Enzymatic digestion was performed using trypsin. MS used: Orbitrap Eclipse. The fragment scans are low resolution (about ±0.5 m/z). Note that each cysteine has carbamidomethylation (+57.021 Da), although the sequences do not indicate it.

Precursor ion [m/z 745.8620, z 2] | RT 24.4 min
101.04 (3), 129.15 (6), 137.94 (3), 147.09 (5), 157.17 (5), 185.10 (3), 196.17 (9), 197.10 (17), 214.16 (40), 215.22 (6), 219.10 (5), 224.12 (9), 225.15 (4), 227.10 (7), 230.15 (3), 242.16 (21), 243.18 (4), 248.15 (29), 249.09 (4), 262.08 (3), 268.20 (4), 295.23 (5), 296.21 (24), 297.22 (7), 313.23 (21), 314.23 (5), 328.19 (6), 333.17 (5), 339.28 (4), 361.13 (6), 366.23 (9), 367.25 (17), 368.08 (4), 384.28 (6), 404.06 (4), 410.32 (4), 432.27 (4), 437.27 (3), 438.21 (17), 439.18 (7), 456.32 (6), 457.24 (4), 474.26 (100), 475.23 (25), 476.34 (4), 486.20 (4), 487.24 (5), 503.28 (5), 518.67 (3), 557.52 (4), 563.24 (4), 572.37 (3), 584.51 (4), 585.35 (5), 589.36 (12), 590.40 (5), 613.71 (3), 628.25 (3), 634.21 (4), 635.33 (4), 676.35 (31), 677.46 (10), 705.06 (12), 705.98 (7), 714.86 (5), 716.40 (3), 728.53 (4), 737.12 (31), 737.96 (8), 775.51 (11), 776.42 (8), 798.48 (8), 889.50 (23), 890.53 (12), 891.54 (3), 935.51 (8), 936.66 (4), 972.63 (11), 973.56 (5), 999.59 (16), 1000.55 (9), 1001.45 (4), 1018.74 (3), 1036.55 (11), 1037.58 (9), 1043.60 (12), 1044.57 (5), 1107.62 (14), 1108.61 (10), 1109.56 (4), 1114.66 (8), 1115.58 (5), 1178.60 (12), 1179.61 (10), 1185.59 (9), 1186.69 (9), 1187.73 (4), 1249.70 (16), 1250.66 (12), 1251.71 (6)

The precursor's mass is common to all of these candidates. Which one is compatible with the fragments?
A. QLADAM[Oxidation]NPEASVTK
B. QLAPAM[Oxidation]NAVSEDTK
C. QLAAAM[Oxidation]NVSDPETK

Answer C: QLAAAM[Oxidation]NVSDPETK. Ion matches (b and y): 9 for A, 11 for B and 17 for C.

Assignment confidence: near certain
Marked peaks:
mz,ion
101.04,a1
129.15,y1-H2O
147.09,y1
214.16,a2
224.12,b2-H2O
230.15,y2-H2O
242.16,b2
248.15,y2
295.23,b3-H2O
296.21,b3-NH3
313.23,b3
366.23,b4-H2O
367.25,b4-NH3
368.08,b4-NH3 isotope
384.28,b4
437.27,b5-H2O
438.21,b5-NH3
456.32,y4-H2O
474.26,y4
475.23,y4 isotope
572.37,y5-NH3
585.35,b6-NH3
589.36,y5
590.40,y5 isotope
676.35,y6
677.46,y6 isotope
716.40,b7
737.12,prec-H2O²⁺
775.51,y7
798.48,b8-NH3
889.50,y8
890.53,y8 isotope
999.59,b10-H2O
1000.55,b10-H2O isotope
1036.55,y9
1037.58,y9 isotope
1107.62,y10
1108.61,y10 isotope
1114.66,b11
1115.58,b11 isotope
1178.60,y11
1179.61,y11 isotope
1249.70,y12
1250.66,y12 isotope